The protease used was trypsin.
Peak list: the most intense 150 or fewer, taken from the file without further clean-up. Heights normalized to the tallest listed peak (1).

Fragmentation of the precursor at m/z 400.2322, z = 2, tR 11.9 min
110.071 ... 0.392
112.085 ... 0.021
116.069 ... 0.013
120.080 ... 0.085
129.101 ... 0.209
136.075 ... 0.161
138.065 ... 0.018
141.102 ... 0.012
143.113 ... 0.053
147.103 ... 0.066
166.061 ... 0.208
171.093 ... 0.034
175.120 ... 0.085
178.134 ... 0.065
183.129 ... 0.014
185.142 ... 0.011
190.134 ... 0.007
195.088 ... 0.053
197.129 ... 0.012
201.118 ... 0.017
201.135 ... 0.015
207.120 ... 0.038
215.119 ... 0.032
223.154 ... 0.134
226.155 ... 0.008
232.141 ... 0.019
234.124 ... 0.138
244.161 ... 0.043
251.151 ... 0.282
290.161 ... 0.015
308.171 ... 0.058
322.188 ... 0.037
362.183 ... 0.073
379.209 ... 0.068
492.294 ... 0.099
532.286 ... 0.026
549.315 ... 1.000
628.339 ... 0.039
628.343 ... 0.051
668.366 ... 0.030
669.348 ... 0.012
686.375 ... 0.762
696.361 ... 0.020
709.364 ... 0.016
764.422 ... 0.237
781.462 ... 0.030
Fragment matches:
175.120 → y(1) +R
232.141 → y(2) +G
379.209 → y(3) +F
492.294 → y(4) +I
549.315 → y(5) +G
686.375 → y(6) +H
251.151 → b(2) +LH
308.171 → b(3) +G
362.183 → y(3)-NH3
532.286 → y(5)-NH3
669.348 → y(6)-NH3
290.161 → b(3)-H2O
223.154 → a(2)
195.088 → int. HG
110.071 → H immonium
120.080 → F immonium
Interpretation: LHGIFGR
How sure: fairly confident
Close rivals: LHGLFGR (doubtful)
Modified residues: none
Molecular formula: C37H58N12O8
Monoisotopic mass: 798.4501 Da
Mass error: -0.3 ppm
Share of listed intensity explained: 66%
Backbone bonds with an ion: 6 of 6
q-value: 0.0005
Neutral mass: 798.450 Da
Specificity: one end was not made by the enzyme
Residues whose order the peaks leave open: none